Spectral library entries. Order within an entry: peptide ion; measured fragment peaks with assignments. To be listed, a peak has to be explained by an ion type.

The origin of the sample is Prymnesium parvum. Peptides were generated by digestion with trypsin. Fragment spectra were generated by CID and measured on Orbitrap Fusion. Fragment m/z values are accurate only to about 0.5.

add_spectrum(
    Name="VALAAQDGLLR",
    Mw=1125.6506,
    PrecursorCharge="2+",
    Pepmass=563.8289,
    peaks=[(284.2, 76.9, "b3"), (288.1, 100.0, "y2"), (355.2, 53.0, "b4"), (426.3, 71.0, "b5"), (458.3, 43.2, "y4"), (478.7, 69.1, "y9^2+"), (573.3, 56.6, "y5"), (701.6, 71.8, "y6"), (772.5, 43.5, "y7"), (843.5, 74.2, "y8")]
)
Probability: 99%

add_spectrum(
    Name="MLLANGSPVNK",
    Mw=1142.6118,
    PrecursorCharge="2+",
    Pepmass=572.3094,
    peaks=[(217.2, 55.7, "a2"), (245.1, 62.0, "b2"), (261.3, 16.3, "y2"), (358.3, 56.9, "b3"), (359.2, 19.7, "b3 iso1"), (429.3, 27.8, "b4"), (450.7, 12.2, "y9^2+"), (457.3, 67.2, "y4"), (458.3, 20.6, "y4 iso1"), (526.4, 12.2, "y5-18 or b5-17"), (543.3, 30.8, "b5"), (563.8, 100.0, "precursor-18^2+"), (583.3, 11.8, "b6-17 or y6-18"), (601.3, 55.5, "y6"), (602.5, 18.7, "y6 iso1"), (670.3, 30.8, "b7-17"), (687.4, 17.3, "b7"), (715.4, 90.0, "y7"), (786.4, 88.8, "y8"), (787.4, 36.3, "y8 iso1"), (883.4, 13.8, "b9"), (899.5, 81.0, "y9"), (900.5, 38.5, "y9 iso1")]
)
Probability: 99%

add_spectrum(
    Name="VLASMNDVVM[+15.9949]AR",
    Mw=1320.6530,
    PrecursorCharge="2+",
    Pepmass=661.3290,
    peaks=[(213.2, 10.7, "b2"), (393.2, 17.0, "y3"), (492.2, 19.1, "y4"), (555.4, 12.4, "y10^2+"), (591.4, 7.2, "y5"), (598.4, 100.0, "b6-18"), (616.4, 7.9, "b6"), (652.8, 47.0, "precursor-18^2+"), (706.4, 7.5, "y6"), (820.4, 11.4, "y7")]
)
Probability: 99%